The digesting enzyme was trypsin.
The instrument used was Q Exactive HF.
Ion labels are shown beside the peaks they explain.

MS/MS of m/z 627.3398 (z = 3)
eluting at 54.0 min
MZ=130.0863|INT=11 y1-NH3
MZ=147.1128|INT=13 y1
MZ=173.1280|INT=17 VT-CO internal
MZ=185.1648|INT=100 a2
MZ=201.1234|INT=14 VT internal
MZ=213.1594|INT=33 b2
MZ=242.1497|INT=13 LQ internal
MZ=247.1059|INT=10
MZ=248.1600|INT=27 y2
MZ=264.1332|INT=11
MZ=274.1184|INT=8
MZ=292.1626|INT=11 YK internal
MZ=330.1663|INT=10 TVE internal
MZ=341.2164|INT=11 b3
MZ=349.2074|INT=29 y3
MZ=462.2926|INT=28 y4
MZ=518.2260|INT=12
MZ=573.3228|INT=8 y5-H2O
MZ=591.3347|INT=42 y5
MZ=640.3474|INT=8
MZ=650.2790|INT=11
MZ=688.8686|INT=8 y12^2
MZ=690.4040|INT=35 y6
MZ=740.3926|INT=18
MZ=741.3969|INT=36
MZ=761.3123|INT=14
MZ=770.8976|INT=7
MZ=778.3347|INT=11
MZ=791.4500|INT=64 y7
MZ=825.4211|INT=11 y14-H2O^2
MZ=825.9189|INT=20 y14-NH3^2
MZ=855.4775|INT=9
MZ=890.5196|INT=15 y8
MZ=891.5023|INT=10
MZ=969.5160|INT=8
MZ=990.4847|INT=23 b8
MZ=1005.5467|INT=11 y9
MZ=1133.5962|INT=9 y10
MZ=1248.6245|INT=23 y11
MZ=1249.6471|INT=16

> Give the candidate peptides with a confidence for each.
* VLQYKDQDVTVELTTK, probability 99%